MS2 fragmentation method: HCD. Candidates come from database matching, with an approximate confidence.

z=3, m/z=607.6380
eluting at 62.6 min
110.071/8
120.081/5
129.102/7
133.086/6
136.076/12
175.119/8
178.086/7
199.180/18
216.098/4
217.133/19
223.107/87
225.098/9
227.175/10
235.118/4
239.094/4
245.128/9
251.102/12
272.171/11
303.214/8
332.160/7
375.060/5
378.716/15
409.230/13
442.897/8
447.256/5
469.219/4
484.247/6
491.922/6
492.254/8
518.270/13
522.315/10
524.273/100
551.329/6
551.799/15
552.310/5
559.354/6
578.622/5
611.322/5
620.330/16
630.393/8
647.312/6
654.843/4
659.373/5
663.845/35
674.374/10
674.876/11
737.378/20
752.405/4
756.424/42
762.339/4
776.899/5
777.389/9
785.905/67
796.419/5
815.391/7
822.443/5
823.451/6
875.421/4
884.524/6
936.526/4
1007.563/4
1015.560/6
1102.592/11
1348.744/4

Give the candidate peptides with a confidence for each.
SYPFSHSMKPHLHPR, almost certain

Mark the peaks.
175.119 -> y1 | 272.171 -> y2 | 409.230 -> y3 | 522.315 -> y4 | 659.373 -> y5 | 756.424 -> y6 | 378.716 -> y6²⁺ | 884.524 -> y7 | 1015.560 -> y8 | 1102.592 -> y9 | 551.799 -> y9²⁺ | 620.330 -> y10²⁺ | 663.845 -> y11²⁺ | 737.378 -> y12²⁺ | 491.922 -> y12³⁺ | 785.905 -> y13²⁺ | 524.273 -> y13³⁺ | 578.622 -> y14³⁺ | 251.102 -> b2 | 611.322 -> y10-H2O²⁺ | 654.843 -> y11-H2O²⁺ | 776.899 -> y13-H2O²⁺ | 777.389 -> y13-NH3²⁺ | 815.391 -> b14-NH3²⁺ | 223.107 -> a2 | 217.133 -> int. PF-CO | 225.098 -> int. SH | 235.118 -> int. PH | 245.128 -> int. PF | 332.160 -> int. PFS | 469.219 -> int. PFSH | 110.071 -> immonium H | 120.081 -> immonium F | 136.076 -> immonium Y | 492.254 -> y12³⁺ M+1